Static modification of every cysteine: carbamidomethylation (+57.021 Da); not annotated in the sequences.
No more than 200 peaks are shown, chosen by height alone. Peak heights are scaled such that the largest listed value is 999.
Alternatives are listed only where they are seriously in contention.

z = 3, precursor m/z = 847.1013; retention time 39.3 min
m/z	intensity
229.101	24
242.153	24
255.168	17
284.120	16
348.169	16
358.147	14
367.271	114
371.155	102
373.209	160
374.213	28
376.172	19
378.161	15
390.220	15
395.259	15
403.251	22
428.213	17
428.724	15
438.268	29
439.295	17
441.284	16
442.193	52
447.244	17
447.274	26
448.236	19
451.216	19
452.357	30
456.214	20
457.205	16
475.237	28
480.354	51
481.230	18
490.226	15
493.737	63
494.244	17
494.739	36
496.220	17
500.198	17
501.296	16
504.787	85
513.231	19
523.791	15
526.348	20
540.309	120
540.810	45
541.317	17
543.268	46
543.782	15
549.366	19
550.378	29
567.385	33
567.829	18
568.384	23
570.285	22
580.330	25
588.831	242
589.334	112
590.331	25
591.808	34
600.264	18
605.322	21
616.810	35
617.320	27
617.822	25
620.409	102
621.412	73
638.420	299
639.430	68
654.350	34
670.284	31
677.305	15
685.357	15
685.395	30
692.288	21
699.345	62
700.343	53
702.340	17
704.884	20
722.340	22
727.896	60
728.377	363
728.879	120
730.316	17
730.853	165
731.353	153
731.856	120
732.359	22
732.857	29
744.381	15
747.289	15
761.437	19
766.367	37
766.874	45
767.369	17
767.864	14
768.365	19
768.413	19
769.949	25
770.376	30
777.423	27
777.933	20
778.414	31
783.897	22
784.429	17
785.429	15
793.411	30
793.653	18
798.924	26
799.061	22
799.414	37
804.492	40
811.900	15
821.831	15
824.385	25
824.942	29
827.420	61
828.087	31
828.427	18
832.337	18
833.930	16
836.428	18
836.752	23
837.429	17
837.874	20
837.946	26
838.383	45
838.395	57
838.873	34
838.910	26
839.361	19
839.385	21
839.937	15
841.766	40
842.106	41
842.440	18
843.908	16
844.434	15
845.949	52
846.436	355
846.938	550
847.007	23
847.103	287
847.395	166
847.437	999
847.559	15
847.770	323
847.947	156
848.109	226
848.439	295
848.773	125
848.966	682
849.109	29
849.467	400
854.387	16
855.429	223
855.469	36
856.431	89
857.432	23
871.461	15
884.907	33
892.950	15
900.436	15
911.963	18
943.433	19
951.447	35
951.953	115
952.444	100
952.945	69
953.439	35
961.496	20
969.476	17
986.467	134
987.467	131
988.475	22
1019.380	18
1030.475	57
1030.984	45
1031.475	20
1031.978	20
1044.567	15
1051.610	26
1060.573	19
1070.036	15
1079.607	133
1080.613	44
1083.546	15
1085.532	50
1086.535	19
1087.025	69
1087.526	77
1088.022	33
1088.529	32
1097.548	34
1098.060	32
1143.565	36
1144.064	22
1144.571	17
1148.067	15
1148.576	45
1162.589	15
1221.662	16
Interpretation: (+26)-KVIISAPSADAPMFVMGVNHETAK
Confidence: fair
Ion assignments:
229.101  int. PM
367.271  b3
371.155  int. PSAD
403.251  b8-NH3++
428.213  y8++
438.268  b9-H2O++
442.193  int. PSADA
447.274  b9++
448.236  y4
452.357  a4
475.237  int. PMFV
480.354  b4
493.737  y9++
494.244  y9++ M+1
504.787  b10++
540.309  b11++
540.810  b11++ M+1
541.317  b11++ M+2
543.268  y10++
549.366  b5-H2O
567.385  b5
568.384  b5 M+1
580.330  b12-NH3++
588.831  b12++
589.334  b12++ M+1
616.810  y11++
620.409  b6-H2O
621.412  b6-H2O M+1
638.420  b6
654.350  b13++
699.345  y6
700.343  y6 M+1
722.340  y13-NH3++
727.896  b14++
730.853  y13++
731.353  y13++ M+1
731.856  y13++ M+2
732.359  y13++ M+3
766.367  y14++
766.874  y14++ M+1
767.369  y14++ M+2
767.864  y14++ M+3
768.413  b15-H2O++
777.423  b15++
804.492  b8-H2O
833.930  b16-H2O++
838.395  y8-NH3
847.103  precursor+++
855.429  y8
856.431  y8 M+1
857.432  y8 M+2
871.461  b17++
911.963  b18-H2O++
951.447  y18++
969.476  b19-NH3++
986.467  y9
987.467  y9 M+1
988.475  y9 M+2
1030.475  y20++
1030.984  y20++ M+1
1051.610  a11
1079.607  b11
1080.613  b11 M+1
1085.532  y10
1086.535  y10 M+1
1087.025  y21++
1087.526  y21++ M+1
1088.022  y21++ M+2
1088.529  y21++ M+3
1143.565  y22++
1144.064  y22++ M+1
1144.571  y22++ M+2

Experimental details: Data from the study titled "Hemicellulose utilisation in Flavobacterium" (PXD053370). Organism: Flavobacterium sp. F52. The sample: strain: DSM2064 (UW101); material: whole cells; medium: minimal A medium with xyloglucan. The proteins had been digested by trypsin. Instrument used: Orbitrap Fusion.